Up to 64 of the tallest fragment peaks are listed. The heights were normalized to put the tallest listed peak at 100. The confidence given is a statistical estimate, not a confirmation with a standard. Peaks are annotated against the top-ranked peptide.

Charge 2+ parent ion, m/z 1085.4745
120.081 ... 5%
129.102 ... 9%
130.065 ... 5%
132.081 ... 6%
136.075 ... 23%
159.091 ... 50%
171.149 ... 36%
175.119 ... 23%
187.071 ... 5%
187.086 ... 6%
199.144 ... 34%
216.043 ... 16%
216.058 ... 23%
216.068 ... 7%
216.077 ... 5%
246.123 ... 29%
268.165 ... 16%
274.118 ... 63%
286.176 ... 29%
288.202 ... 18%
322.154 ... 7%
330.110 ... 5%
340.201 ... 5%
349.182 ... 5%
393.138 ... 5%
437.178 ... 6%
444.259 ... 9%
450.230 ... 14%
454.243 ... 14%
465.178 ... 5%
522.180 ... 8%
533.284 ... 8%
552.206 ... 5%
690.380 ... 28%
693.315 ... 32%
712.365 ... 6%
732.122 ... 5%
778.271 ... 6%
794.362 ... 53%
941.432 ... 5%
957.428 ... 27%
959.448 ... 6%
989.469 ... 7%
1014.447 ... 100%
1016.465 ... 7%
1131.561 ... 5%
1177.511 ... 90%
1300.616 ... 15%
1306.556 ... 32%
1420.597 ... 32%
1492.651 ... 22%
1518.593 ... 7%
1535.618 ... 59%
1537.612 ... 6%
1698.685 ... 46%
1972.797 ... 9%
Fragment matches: 136.075 is immonium Y; 159.091 is immonium W; 171.149 is a2; 175.119 is y1; 199.144 is b2; 246.123 is SW-CO internal; 268.165 is b3-H2O; 274.118 is SW internal; 286.176 is b3; 288.202 is y2; 393.138 is YDN internal; 437.178 is SWY internal; 454.243 is b4-H2O; 465.178 is WYD internal; 522.180 is YDNE internal; 533.284 is y4; 552.206 is SWYD internal; 693.315 is y5; 794.362 is y6; 957.428 is y7; 1014.447 is y8; 1177.511 is y9; 1306.556 is y10; 1420.597 is y11; 1518.593 is y12-NH3; 1535.618 is y12; 1698.685 is y13
Best hit: VVSWYDNEYGYTC(+57.02)NMLR
Confidence: 99%
Could also be: nothing close
Modifications: carbamidomethylation on C13
Intensity explained: 77%
Neutral mass: 2168.934 Da
Order not fixed by the main ion series: N14-M15

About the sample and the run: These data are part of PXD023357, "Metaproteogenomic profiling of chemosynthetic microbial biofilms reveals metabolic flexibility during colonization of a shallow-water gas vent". Sample conditions: organism: microbial mat metagenome (Epsilon- and Gammaproteobacteria); material: filamentous microbial biofilm; setting: shallow-water marine gas vent, about 3 m depth; extract: total protein, Laemmli buffer and urea, in-gel trypsin digest; method: label-free nanoLC-MS/MS, C18, Q Exactive HF, data-dependent acquisition. Proteolytic enzyme: trypsin.